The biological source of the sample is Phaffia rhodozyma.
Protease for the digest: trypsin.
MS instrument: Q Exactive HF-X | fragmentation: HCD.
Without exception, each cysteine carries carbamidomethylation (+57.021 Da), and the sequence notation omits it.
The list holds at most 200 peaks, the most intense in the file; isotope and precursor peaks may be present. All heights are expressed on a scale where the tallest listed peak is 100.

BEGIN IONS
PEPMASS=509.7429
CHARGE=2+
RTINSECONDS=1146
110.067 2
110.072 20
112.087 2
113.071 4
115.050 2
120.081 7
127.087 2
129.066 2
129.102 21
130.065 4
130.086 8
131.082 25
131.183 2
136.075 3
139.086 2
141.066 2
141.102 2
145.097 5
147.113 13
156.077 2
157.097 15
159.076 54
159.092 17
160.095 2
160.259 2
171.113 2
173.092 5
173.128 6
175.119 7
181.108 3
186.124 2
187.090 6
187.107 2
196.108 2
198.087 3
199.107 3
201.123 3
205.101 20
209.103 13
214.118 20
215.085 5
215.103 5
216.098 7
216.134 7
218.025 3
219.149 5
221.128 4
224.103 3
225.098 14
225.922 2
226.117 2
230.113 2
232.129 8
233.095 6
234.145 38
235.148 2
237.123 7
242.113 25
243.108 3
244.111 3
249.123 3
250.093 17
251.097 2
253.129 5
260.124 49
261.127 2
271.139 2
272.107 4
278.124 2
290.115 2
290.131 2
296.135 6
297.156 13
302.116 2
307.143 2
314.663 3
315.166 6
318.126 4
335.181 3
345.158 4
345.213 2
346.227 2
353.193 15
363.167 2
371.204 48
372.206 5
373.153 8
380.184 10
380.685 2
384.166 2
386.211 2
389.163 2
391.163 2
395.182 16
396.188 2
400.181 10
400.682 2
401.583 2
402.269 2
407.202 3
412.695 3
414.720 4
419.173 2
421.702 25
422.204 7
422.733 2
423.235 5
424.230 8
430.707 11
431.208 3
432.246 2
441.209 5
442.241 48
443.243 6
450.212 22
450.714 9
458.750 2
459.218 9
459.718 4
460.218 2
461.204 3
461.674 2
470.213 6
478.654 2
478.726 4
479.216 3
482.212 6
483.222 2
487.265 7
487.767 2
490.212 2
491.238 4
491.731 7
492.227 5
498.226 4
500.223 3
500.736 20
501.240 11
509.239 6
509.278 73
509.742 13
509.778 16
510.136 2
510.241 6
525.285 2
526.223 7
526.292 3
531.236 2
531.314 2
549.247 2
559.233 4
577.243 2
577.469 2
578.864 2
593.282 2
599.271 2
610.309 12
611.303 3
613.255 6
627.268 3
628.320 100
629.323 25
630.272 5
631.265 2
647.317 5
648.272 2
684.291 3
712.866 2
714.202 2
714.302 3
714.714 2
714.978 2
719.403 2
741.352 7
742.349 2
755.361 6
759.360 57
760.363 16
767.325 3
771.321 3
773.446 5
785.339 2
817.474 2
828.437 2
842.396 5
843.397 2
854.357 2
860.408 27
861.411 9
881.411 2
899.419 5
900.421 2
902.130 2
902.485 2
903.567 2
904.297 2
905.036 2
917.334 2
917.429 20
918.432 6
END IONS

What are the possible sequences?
{"TGTMWAHSK": "99%"}

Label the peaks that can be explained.
y1 = 147.113, y2 = 234.145, y3 = 371.204, y4 = 442.241, y5 = 628.320, y5++ = 314.663, y6 = 759.360, y6++ = 380.184, y7 = 860.408, y7++ = 430.707, y8 = 917.429, y8++ = 459.218, b2 = 159.076, b3 = 260.124, b4 = 391.163, b5 = 577.243, b7 = 785.339, y1-H2O = 129.102, y1-NH3 = 130.086, y2-H2O = 216.134, y3-H2O = 353.193, y4-H2O = 424.230, y5-H2O = 610.309, y6-H2O = 741.352, y7-H2O = 842.396, y7-H2O++ = 421.702, y8-H2O = 899.419, y8-H2O++ = 450.212, b2-H2O = 141.066, b3-H2O = 242.113, b4-H2O = 373.153, b5-H2O = 559.233, b6-H2O = 630.272, b7-H2O = 767.325, b7-H2O++ = 384.166, b8-H2O = 854.357, a2 = 131.082, a3 = 232.129, a4 = 363.167, a5 = 549.247, precursor-H2O++ = 500.736, precursor++ = 509.742, int AH-CO = 181.108, int TM-CO = 205.101, int AH = 209.103, int TM-H2O = 215.085, int HS = 225.098, int TM = 233.095, int GTM-H2O = 272.107, int AHS-H2O = 278.124, int GTM = 290.115, int MW-CO = 290.131, int AHS = 296.135, int MW = 318.126, int MWA = 389.163, int WAH = 395.182, int TMW = 419.173, int WAHS = 482.212, int TMWA = 490.212, int MWAH = 526.223, imm H = 110.072, imm W = 159.092, imm W M+1 = 160.095, y2 M+1 = 235.148, b3 M+1 = 261.127, y3 M+1 = 372.206, y6++ M+1 = 380.685, int WAH M+1 = 396.188, y7-H2O++ M+1 = 422.204, y7++ M+1 = 431.208, y4 M+1 = 443.243, y8-H2O++ M+1 = 450.714, y8++ M+1 = 459.718, y8++ M+2 = 460.218, precursor-H2O++ M+1 = 501.240, precursor++ M+1 = 510.241, y5 M+1 = 629.323, y6 M+1 = 760.363, y7-H2O M+1 = 843.397, y7 M+1 = 861.411, y8-H2O M+1 = 900.421, y8 M+1 = 918.432